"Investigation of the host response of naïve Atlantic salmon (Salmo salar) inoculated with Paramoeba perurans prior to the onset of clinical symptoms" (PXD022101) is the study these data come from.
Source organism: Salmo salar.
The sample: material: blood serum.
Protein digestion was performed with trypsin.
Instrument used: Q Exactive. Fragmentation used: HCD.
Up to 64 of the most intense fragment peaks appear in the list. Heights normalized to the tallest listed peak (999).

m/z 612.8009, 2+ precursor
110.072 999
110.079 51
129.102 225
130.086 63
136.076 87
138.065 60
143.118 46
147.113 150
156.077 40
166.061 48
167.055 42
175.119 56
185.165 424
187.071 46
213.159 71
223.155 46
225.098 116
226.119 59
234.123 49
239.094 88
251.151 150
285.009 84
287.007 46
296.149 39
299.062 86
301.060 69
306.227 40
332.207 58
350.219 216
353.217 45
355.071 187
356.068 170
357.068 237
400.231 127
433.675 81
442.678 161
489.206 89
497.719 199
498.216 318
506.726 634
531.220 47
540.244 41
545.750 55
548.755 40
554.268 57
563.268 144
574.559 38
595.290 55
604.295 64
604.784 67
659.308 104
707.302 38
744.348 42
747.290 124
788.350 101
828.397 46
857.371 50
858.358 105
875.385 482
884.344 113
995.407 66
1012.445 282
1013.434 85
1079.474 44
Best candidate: VLHSEVYNNK with a sodium ion in place of a proton (+21.982 Da) (unlocalised) (confidence 0.90)
Species: Salmo salar
What each peak is: {"immonium H": 110.072, "y8++": 506.726, "y7": 875.385, "a2": 185.165, "y8-NH3++": 498.216, "y8": 1012.445, "y1-H2O": 129.102, "b3": 350.219, "y8-H2O++": 497.719, "internal LH": 251.151, "y1": 147.113, "y9++": 563.268, "internal HS": 225.098, "y7-NH3": 858.358, "y6": 788.350, "internal LHSE[+21.9819]": 489.206, "immonium Y": 136.076, "b2": 213.159, "precursor-NH3++": 604.295, "y1-NH3": 130.086, "b3-H2O": 332.207, "y9-H2O++": 554.268, "y7-H2O": 857.371, "internal LH-CO": 223.155}